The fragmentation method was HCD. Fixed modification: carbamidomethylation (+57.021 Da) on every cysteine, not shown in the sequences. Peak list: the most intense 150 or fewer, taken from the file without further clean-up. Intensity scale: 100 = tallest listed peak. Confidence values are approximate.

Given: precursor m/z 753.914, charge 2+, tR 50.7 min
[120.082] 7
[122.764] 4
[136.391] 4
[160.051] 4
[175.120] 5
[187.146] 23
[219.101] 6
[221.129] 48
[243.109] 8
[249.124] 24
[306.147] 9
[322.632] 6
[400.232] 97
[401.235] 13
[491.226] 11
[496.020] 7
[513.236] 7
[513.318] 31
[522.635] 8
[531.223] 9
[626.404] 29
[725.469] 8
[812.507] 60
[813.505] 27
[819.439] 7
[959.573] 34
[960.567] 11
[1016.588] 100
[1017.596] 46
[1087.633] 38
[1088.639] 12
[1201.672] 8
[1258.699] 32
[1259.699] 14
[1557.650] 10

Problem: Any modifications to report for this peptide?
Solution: No modifications to list.

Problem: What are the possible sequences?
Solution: TFGNAGFSVLLPGAR (prob. 0.99)

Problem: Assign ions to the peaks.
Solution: 120.082: imm. F, 175.120: y1, 221.129: a2, 243.109: int. GNA, 249.124: b2, 306.147: b3, 400.232: y4, 401.235: y4 13C, 491.226: b5, 513.318: y5, 531.223: b6-NH3, 626.404: y6, 725.469: y7, 812.507: y8, 813.505: y8 13C, 959.573: y9, 1016.588: y10, 1017.596: y10 13C, 1087.633: y11, 1088.639: y11 13C, 1201.672: y12, 1258.699: y13, 1259.699: y13 13C

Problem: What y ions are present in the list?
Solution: y1, y4, y5, y6, y7, y8, y9, y10, y11, y12 and y13.